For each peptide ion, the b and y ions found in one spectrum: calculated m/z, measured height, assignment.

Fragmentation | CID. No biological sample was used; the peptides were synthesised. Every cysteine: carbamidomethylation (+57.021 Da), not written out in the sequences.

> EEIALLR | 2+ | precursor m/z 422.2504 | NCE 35
175.1190 3 y1
259.0925 3 b2
288.2030 100 y2
293.2078 8 y5^2
372.1765 1 b3
401.2871 20 y3
472.3242 16 y4
585.4083 7 y5

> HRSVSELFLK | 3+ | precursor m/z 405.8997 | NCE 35
130.6021 14 y2^2
147.1128 22 y1
147.5873 5 b2^2
191.1033 5 b3^2
240.6375 5 b4^2
260.1969 9 y2
284.1535 13 b5^2
294.1673 3 b2
348.6748 28 b6^2
368.7156 3 y6^2
381.1993 3 b3
461.7658 2 y8^2
478.7511 100 b8^2
480.2677 14 b4
520.3494 18 y4
535.2931 42 b9^2
539.8164 15 y9^2
567.2997 3 b5
649.3920 8 y5
696.3423 9 b6
736.4240 8 y6
809.4265 18 b7
922.5244 1 y8
956.4948 13 b8

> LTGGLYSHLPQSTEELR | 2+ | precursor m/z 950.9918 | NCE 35
288.2030 4 y2
329.1819 1 b4
417.2456 4 y3
442.2660 2 b5
546.2882 3 y4
605.3293 4 b6
647.3359 4 y5
648.8307 2 y11^2
692.3614 1 b7
730.3624 8 y12^2
734.3679 7 y6
786.9045 3 y13^2
815.4152 7 y14^2
829.4203 21 b8
843.9259 24 y15^2
862.4265 3 y7
863.9360 2 b16^2
894.4498 9 y16^2
942.5043 89 b9
959.4792 100 y8
1039.5571 1 b10
1072.5634 29 y9
1167.6157 2 b11
1209.6222 18 y10
1296.6543 22 y11
1459.7175 7 y12
1484.7380 2 b14
1613.7805 4 b15
1726.8646 2 b16

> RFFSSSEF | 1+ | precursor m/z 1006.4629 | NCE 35
304.1768 3 b2
382.1609 2 y3
451.2452 5 b3
469.1929 1 y4
538.2772 4 b4
556.2249 6 y5
625.3093 3 b5
712.3413 16 b6
841.3839 100 b7
850.3618 1 y7

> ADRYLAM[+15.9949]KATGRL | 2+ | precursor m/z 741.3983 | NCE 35
343.1725 6 b3
345.2245 2 y3
446.2722 2 y4
506.2358 2 b4
517.3093 4 y5
570.3157 1 y10^2
619.3198 3 b5
645.4042 6 y6
648.3663 100 y11^2
675.8510 35 b12^2
690.3569 2 b6
792.4396 2 y7
837.3923 2 b7
863.4767 3 y8
965.4873 2 b8
976.5608 2 y9
1036.5244 2 b9
1139.6241 6 y10

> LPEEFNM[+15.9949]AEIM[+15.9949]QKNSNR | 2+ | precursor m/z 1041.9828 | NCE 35
376.1939 17 y3
469.2293 17 b4
490.2368 67 y4
616.2977 17 b5
618.3318 50 y5
730.3406 25 b6
746.3904 58 y6
807.8718 58 y13^2
872.3931 58 y14^2
877.3760 58 b7
893.4258 83 y7
936.9144 67 y15^2
948.4131 25 b8
954.9269 8 b16^2
985.4407 83 y16^2
1006.5098 100 y8
1077.4557 33 b9
1135.5525 50 y9
1190.5398 33 b10
1206.5896 58 y10
1337.5752 17 b11
1353.6250 33 y11
1465.6338 8 b12
1467.6678 25 y12
1593.7288 33 b13
1614.7363 17 y13
1707.7717 17 b14
1743.7789 8 y14
1908.8467 17 b16

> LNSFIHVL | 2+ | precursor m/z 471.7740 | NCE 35
228.1343 49 b2
231.1703 4 y2
315.1663 10 b3
356.6925 2 b6^2
358.2105 3 y6^2
368.2292 23 y3
406.2267 20 b7^2
415.2320 5 y7^2
481.3133 30 y4
575.3188 4 b5
628.3817 21 y5
712.3777 5 b6
715.4138 100 y6
811.4461 8 b7
829.4567 13 y7

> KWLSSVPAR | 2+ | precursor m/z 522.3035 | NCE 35
175.1190 3 y1
315.1815 9 b2
343.2088 14 y3
428.2656 12 b3
442.2773 7 y4
458.2560 5 y8^2
515.2977 7 b4
529.3093 13 y5
602.3297 2 b5
616.3413 62 y6
701.3981 8 b6
729.4254 92 y7
869.4880 5 b8
915.5047 100 y8

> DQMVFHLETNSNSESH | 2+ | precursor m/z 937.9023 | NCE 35
372.1514 3 y3
375.1333 15 b3
459.1834 6 y4
474.2017 9 b4
559.2415 1 y10^2
573.2263 5 y5
608.2768 2 b10^2
621.2701 7 b5
627.7709 9 y11^2
651.7928 3 b11^2
660.2584 16 y6
701.3051 12 y12^2
708.8143 2 b12^2
750.8393 15 y13^2
752.3303 5 b13^2
758.3290 28 b6
774.3013 16 y7
816.3596 14 y14^2
816.8516 11 b14^2
860.3676 7 b15^2
871.4131 100 b7
875.3489 46 y8
880.3889 56 y15^2
1000.4557 35 b8
1004.3915 45 y9
1101.5034 11 b9
1117.4756 51 y10
1215.5463 15 b10
1254.5345 54 y11
1302.5784 6 b11
1401.6029 45 y12
1416.6212 8 b12
1500.6714 8 y13
1503.6533 6 b13
1631.7118 2 y14
1632.6959 17 b14
1719.7279 17 b15